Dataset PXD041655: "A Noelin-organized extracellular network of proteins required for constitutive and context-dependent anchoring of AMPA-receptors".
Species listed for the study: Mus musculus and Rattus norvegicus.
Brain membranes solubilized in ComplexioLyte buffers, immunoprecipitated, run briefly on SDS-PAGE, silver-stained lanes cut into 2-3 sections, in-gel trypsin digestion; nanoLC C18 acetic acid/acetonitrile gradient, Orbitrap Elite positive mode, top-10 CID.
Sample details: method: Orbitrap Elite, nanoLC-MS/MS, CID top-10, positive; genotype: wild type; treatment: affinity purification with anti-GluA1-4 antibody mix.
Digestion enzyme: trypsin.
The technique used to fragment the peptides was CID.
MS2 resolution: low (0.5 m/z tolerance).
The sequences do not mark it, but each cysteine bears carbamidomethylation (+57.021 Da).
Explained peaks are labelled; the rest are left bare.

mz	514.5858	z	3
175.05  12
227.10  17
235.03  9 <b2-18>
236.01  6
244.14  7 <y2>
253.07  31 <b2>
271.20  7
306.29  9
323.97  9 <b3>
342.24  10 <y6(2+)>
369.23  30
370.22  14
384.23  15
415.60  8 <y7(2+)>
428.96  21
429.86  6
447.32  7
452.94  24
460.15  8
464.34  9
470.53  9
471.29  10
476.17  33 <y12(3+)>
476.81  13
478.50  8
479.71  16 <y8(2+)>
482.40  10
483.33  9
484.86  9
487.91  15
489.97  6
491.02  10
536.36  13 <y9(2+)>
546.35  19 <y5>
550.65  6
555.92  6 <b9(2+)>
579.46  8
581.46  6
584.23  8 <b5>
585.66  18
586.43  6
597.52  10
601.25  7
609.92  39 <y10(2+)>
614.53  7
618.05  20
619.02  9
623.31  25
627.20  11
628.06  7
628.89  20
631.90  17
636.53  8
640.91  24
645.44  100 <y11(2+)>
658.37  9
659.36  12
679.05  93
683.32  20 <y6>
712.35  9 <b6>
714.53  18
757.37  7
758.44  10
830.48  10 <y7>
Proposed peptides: {"DHAFLQFHNSTPK": 0.99}
Formula: C70H100N20O20 | Calculated monoisotopic mass: 1540.7423 Da | Explained intensity: 35% | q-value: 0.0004 | Order taken from the database: S10-T11, P12-K13